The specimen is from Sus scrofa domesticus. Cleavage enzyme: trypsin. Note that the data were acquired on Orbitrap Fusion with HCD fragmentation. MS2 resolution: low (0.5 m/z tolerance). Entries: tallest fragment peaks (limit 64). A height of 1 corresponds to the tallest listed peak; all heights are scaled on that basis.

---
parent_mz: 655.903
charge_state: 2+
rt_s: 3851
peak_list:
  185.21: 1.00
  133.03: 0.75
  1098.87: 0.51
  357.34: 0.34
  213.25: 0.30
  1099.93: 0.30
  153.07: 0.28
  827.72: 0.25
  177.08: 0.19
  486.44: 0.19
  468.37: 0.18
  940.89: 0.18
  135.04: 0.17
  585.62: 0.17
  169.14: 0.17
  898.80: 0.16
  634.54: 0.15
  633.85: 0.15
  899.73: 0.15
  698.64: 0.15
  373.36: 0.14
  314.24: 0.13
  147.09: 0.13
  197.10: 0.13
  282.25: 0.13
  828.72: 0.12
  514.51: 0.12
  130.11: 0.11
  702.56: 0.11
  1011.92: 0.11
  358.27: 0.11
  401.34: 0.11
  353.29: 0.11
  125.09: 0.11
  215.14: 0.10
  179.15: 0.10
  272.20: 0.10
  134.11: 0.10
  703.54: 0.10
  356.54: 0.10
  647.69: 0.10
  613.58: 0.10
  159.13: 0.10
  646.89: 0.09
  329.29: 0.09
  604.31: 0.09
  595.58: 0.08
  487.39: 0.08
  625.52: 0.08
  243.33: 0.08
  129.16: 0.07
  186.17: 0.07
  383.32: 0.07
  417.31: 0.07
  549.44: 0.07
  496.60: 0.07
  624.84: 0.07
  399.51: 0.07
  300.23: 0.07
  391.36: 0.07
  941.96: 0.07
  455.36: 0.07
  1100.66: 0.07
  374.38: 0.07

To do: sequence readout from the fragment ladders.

The precursor appears at m/z 655.903 with charge 2+; its neutral mass is 1309.791 Da.

For the y series, read from the C-terminus and start from water plus a proton (19.018):
y1 147.09: +128.07 = K/Q
y3 357.34: +210.25 = a gap, perhaps L/I + P
y4 486.44: +129.10 = E
y5 585.62: +99.18 = V
y6 698.64: +113.02 = L/I
y7 827.72: +129.08 = E
y8 940.89: +113.17 = L/I
y9 1011.92: +71.03 = A
y10 1098.87: +86.95 = S
Final y -> MH+: 211.93 = a gap, perhaps D + P, or L/I + V

b series, read from the N-terminus, starting from a proton (1.007):
b2 213.25: +212.24 = a gap, perhaps D + P, or L/I + V
b3 300.23: +86.98 = S
b? 613.58: +313.35 = a gap, not read here

These steps get as far as <gap 212.24>SALELVE<gap 210.25>(K/Q), leaving the gaps open. L = Leu or Ile.

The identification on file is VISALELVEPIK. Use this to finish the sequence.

- VI: calculated 212.152, observed 212.24
- PI: calculated 210.137, observed 210.25
Calculated mass 1309.786 Da; observed 1309.791 Da.

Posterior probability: 0.99
Interpreted peaks:
m/z 185.21: a2
m/z 1098.87: y10
m/z 357.34: y3
m/z 213.25: b2
m/z 1099.93: y10 M+1
m/z 827.72: y7
m/z 486.44: y4
m/z 468.37: y4-H2O
m/z 940.89: y8
m/z 585.62: y5
m/z 698.64: y6
m/z 147.09: y1
m/z 282.25: b3-H2O
m/z 828.72: y7 M+1
m/z 1011.92: y9
m/z 358.27: y3 M+1
m/z 353.29: b4-H2O
m/z 272.20: a3
m/z 613.58: b6
m/z 646.89: prec-H2O²⁺
m/z 595.58: b6-H2O
m/z 487.39: y4 M+1
m/z 243.33: y2-NH3
m/z 129.16: y1-H2O
m/z 300.23: b3
m/z 941.96: y8 M+1